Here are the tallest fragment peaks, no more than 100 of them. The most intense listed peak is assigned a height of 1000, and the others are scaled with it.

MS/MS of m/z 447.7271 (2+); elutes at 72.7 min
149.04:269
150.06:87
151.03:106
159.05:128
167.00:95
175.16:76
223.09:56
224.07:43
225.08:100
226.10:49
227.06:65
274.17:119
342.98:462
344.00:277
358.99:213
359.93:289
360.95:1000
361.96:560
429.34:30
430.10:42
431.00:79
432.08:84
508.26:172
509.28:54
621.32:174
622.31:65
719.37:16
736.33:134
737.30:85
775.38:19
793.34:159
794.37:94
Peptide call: TGDLFWR
Posterior probability: 99%
Modified residues: none | From protein: ER membrane protein complex subunit 1 (emc1, A0A8M9PDY1) | Position in protein: 70-76 | Order not fixed by the main ion series: F5-W6
Labelled peaks:
mz,ion
175.16,y1+
274.17,b3+
508.26,y3+
509.28,y3+ M+1
621.32,y4+
622.31,y4+ M+1
719.37,y5-NH3+
736.33,y5+
775.38,y6-H2O+
793.34,y6+
794.37,y6+ M+1

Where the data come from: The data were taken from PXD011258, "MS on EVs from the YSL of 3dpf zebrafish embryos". The specimen is from Danio rerio. Sample conditions: material: extracellular vesicles. Digestion protease: trypsin. Note that the data were acquired on LTQ Orbitrap with HCD fragmentation. Fragments were measured at unit resolution, so match them within 0.5 m/z.